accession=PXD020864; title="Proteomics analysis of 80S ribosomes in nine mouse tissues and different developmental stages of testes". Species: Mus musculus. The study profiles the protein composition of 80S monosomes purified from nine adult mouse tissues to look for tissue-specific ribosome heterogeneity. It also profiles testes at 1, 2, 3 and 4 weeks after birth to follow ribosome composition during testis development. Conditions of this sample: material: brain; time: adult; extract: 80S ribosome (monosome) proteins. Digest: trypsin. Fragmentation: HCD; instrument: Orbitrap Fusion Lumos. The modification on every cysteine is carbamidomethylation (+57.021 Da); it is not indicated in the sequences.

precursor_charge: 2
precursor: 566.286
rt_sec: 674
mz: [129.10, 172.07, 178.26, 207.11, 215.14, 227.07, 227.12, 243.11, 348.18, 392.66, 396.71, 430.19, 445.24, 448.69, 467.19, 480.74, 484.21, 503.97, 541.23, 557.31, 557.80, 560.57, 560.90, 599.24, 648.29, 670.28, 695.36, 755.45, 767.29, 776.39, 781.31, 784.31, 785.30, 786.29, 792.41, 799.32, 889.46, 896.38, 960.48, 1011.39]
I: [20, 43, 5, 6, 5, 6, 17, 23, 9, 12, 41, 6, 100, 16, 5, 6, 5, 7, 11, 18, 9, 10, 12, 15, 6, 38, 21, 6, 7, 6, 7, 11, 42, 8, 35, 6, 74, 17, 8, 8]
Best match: [Carbamyl]-GAAPPPAASGHR
Confidence in the match: very low
Peak labels: 172.07 is b2 | 243.11 is b3 | 348.18 is y7^2 | 396.71 is y8^2 | 445.24 is y9^2 | 695.36 is y7 | 792.41 is y8 | 889.46 is y9